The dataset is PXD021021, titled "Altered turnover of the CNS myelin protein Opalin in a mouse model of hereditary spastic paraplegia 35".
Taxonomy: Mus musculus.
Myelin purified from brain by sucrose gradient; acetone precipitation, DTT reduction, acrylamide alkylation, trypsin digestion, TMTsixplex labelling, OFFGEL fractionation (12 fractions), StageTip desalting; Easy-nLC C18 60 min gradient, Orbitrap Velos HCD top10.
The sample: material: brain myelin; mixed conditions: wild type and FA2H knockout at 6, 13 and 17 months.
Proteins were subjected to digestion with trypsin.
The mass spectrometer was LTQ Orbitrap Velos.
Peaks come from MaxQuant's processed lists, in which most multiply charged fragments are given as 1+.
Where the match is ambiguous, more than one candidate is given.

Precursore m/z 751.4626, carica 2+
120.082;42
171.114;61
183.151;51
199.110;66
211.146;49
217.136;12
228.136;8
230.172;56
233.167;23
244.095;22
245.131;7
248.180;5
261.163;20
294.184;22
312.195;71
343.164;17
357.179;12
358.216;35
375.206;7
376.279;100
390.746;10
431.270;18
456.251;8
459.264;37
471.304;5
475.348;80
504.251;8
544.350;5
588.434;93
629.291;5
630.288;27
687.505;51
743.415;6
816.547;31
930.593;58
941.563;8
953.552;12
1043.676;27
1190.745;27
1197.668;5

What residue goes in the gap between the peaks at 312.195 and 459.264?
Measured gap 147.069 versus residue mass 147.068: a match to phenylalanine (F).

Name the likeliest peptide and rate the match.
TPIFLNEVLVK(+229.16) (99%)

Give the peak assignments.
376.279  y1 +K(+229.16)
475.348  y2 +V
588.434  y3 +L
687.505  y4 +V
816.547  y5 +E
930.593  y6 +N
1043.676  y7 +L
1190.745  y8 +F
199.110  b2 +TP
312.195  b3 +I
459.264  b4 +F
294.184  b3-H2O
171.114  a2
431.270  a4
183.151  int(PI-CO)
211.146  int(PI)
228.136  int(LN)
233.167  int(IF-CO)
244.095  int(NE)
261.163  int(IF)
343.164  int(NEV)
357.179  int(LNE)
358.216  int(PIF)
375.206  int(FLN)
456.251  int(LNEV)
471.304  int(PIFL)
504.251  int(FLNE)
120.082  imm(F)
230.172  intact tag

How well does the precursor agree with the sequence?
With a calculated m/z of 751.4632, the error comes to -0.8 ppm.